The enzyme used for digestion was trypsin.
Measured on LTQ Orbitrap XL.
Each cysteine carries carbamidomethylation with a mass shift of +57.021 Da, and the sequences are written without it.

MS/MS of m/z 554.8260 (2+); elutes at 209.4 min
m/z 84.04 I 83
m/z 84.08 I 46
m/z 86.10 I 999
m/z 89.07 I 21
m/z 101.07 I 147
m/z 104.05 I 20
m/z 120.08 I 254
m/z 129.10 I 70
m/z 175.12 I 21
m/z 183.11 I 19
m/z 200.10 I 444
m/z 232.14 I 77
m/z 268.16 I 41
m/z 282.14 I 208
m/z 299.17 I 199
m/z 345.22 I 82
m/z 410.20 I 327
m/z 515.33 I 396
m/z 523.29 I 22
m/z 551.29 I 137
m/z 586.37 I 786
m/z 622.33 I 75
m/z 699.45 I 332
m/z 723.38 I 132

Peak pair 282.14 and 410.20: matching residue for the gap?
The interval measures 128.06 and matches glutamine (Q), residue mass 128.06.

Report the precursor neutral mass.
A neutral mass of 1107.637 Da follows from (m/z − 1.00728) × 2.

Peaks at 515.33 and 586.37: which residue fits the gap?
The gap equals 71.04 and corresponds to alanine (A), which has a residue mass of 71.04.

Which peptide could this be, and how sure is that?
* [Gln->pyro-Glu]-QVAQIAGLIRG | very high

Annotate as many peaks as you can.
- 86.10: Imm-L/I
- 586.37: y6
- 200.10: int AQ
- 515.33: y5
- 699.45: y7
- 410.20: b4
- 282.14: b3
- 299.17: int VAQ
- 101.07: Imm-Q
- 84.04: a1
- 345.22: y3
- 232.14: y2
- 523.29: b5
- 183.11: a2